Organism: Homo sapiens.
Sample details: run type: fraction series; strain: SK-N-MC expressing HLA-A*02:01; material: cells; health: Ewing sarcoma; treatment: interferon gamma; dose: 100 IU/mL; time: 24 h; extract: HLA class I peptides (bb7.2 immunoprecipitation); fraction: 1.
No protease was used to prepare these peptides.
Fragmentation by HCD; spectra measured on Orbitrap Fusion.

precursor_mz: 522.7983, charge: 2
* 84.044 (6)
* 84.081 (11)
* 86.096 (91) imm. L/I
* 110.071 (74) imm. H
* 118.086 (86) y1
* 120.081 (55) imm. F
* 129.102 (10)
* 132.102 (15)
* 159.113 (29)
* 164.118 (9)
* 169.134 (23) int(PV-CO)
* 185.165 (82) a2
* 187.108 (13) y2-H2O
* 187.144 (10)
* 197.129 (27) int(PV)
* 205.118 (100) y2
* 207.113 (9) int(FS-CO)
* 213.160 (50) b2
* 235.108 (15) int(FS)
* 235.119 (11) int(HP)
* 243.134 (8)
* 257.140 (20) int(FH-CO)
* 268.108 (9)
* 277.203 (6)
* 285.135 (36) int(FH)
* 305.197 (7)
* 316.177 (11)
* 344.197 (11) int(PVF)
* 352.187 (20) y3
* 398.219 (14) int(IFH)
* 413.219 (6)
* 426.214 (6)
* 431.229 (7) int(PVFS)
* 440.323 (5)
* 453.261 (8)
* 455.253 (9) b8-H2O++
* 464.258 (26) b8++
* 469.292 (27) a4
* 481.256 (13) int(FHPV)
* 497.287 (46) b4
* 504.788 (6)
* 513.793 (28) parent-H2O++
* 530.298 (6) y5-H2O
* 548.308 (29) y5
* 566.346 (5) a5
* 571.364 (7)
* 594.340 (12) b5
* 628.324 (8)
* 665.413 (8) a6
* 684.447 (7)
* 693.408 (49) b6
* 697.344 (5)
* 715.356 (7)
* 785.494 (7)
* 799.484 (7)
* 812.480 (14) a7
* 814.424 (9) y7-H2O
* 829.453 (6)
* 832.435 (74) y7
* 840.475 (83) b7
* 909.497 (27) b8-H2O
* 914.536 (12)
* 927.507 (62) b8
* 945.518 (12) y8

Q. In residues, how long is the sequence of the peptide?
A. It contains 9 residues.

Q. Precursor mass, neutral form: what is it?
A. 1043.582 Da, obtained as 2 × (m/z − 1.00728).

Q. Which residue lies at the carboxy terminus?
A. V (valine).

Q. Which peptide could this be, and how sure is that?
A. VIFHPVFSV
Reliability: 99%
Could also be: -

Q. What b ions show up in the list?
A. b2, b4, b5, b6, b7 and b8.

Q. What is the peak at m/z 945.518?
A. The annotation at m/z 945.518 is y8, which stands for the last 8 residues (IFHPVFSV), charge 1+.

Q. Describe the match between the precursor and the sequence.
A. Error in ppm: +1.6 (calculated m/z 522.7975).